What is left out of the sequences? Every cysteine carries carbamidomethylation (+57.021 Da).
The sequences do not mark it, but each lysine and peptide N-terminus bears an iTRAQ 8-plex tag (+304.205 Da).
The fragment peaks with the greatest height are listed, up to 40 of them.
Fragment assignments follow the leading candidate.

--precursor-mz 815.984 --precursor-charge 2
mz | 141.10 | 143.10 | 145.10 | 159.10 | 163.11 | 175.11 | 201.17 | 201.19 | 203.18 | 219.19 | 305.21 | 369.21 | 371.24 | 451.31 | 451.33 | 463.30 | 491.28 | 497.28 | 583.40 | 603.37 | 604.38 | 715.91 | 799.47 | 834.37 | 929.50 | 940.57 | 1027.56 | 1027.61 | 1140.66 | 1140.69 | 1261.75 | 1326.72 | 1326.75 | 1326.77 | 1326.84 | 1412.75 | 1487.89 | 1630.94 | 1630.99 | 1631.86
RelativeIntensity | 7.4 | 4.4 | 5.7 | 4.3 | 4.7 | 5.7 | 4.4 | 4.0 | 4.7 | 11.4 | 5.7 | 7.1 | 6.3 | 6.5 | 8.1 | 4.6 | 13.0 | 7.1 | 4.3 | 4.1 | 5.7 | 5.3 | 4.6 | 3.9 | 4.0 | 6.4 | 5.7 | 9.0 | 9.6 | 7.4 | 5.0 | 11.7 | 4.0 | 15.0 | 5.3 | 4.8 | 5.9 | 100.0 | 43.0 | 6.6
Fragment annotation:
371.24 → y3+ +PVR
583.40 → y5+ +LV
799.47 → y7+ +SE
1027.56 → y9+ +VE
1140.66 → y10+ +L
491.28 → b1+ +W
604.38 → b2+ +L
463.30 → a1+
1630.94 → precursor+
305.21 → cleaved tag
Proposed peptide: WLVESELVPVR (confidence 0.90)
PTMs: only the fixed ones | Cleavages seen: 5 of 10 | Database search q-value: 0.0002 | Neutral mass: 1629.953 Da | Residues whose order the peaks leave open: V3-E4, S5-E6, L7-V8, P9-R11

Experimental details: organism=Arachis hypogaea. Conditions of this sample: run type: fraction series; material: shell; extract: high-pH reversed-phase peptide fraction; itraq channels: mixed treatment conditions. The protease here was trypsin. Acquisition instrument: TripleTOF 5600.